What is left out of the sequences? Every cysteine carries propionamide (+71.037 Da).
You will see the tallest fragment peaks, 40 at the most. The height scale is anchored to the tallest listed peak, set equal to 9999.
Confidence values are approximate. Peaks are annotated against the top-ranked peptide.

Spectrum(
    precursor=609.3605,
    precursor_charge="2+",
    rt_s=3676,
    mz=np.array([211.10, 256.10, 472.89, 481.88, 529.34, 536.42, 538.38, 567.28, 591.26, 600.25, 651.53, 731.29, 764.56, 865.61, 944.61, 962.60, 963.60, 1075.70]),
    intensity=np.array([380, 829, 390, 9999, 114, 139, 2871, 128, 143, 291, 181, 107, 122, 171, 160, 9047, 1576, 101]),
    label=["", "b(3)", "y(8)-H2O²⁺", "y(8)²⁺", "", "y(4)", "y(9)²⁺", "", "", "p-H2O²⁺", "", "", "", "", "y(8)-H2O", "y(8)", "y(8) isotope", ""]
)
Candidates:
1. AAIPTIDYILK	very strong, 99%
Modified residues: none
Formula: C58H96N12O16
Calculated monoisotopic mass: 1216.7067 Da
Error: -0.2 ppm
Intensity explained: 95%
Cleavages seen: 3 of 10
Observed mass: 1216.706 Da

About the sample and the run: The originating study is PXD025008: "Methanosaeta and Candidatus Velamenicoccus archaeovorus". Recorded for this sample: run type: fraction series; organism: Methanosaeta and Candidatus Velamenicoccus archaeovorus (enrichment culture); material: cells; medium: methanogenic medium with limonene as carbon source; extract: 10 000 S pellet (10kS cells); fraction: gel slice 10. Enzyme: trypsin. Instrument and fragmentation method: LTQ Orbitrap Velos, CID. Fragment masses are of low resolution, good to about 0.5 m/z.